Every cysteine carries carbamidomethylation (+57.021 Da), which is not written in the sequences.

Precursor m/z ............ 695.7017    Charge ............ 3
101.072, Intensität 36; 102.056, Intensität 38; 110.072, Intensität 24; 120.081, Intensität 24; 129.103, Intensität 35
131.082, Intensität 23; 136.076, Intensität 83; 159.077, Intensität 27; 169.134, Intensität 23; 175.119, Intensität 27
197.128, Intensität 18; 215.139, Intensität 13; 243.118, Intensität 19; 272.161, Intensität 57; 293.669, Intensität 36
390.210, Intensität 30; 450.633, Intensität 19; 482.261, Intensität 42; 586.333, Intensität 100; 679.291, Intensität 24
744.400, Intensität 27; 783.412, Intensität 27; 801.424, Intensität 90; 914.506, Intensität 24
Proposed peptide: SAILTAQLDEELGGTPVQSR (probable)
Mods: none; Molecular formula: C88H149N25O33; Theoretical neutral mass: 2084.0750 Da; Error: +4.0 ppm; Explained intensity: 69%; Protein match: Gelsolin (GSN, Q28372); Protein positions: 455-474
Assignments: y5 = 586.333 | y8 = 801.424 | b3 = 272.161 | E immonium = 102.056 | y5^2+ = 293.669 | Q immonium = 101.072 | y3 = 390.210 | y8-H2O = 783.412 | y7 = 744.400 | y1 = 175.119 | b2 = 159.077 | y9 = 914.506 | int PV-CO = 169.134 | a2 = 131.082 | int PV = 197.128 | int LT = 215.139

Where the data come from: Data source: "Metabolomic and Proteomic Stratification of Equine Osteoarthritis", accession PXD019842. Species sampled: Equus caballus. Conditions of this sample: material: synovial fluid; extract: ProteoMiner depleted. Enzymatic digestion was performed using trypsin. MS/MS acquired on Q Exactive.